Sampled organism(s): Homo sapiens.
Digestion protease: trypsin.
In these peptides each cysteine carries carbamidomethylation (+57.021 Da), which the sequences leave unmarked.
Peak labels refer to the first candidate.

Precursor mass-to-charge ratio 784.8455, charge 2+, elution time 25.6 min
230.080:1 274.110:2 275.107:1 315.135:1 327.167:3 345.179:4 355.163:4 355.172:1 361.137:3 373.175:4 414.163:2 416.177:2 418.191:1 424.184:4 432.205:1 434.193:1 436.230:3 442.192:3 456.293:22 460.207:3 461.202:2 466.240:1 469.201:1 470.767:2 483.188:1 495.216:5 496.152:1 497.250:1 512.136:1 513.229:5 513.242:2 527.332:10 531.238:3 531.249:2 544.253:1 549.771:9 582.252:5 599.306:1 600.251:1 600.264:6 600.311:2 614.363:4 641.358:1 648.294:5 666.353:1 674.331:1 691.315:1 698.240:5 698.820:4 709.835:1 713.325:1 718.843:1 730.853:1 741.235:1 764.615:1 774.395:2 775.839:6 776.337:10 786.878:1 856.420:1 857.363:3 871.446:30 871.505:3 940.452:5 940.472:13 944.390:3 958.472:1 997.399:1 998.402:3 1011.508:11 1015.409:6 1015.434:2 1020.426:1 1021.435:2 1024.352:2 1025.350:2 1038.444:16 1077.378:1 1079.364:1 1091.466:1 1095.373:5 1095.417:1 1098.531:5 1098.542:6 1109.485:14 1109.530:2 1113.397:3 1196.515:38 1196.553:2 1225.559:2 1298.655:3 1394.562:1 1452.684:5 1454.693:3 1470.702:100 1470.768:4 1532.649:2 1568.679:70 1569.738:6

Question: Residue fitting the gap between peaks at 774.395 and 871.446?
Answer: Difference 97.051, in line with proline (P) (residue mass 97.053).

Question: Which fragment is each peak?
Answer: a4 at 345.179; b4-H2O at 355.163; b4 at 373.175; y8 2+ at 436.230; b5-H2O at 442.192; y4 at 456.293; b5 at 460.207; b6-H2O at 513.229; y5 at 527.332; b6 at 531.238; y11-H3PO4 2+ at 549.771; y12-H3PO4 2+ at 599.306; b7-H3PO4 at 600.264; y6 at 614.363; y12 2+ at 648.294; b7 at 698.240; y13 2+ at 698.820; y7 at 774.395; precursor-H2O 2+ at 775.839; precursor-NH3 2+ at 776.337; y8 at 871.446; y9-H3PO4 at 940.472; y10-H3PO4 at 1011.508; b11-H3PO4 at 1015.409; y9-H2O at 1020.426; y9-H2O iso1 at 1021.435; b10-H2O at 1024.352; b10-H2O iso1 at 1025.350; y9 at 1038.444; y10-H2O at 1091.466; b11-H2O at 1095.373; y11-H3PO4 at 1098.531; y10 at 1109.485; b11 at 1113.397; y11 at 1196.515; b13-H3PO4 at 1225.559; y13-H3PO4 at 1298.655; b14 at 1394.562; precursor at 1568.679

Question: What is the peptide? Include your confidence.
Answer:
- GDTVSAS(ph)PCSAPLAR (99%)

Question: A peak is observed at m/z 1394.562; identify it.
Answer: m/z 1394.562, ion b14, the first 14 residues (GDTVSASPCSAPLA), charge 1+.

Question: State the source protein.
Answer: Superkiller complex protein 2 (SKIC2, Q15477), residues 239 to 253.

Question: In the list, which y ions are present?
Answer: y4, y5, y6, y7, y8, y9, y10, y11, y12 and y13.

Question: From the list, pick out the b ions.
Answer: b4, b5, b6, b7, b11 and b14.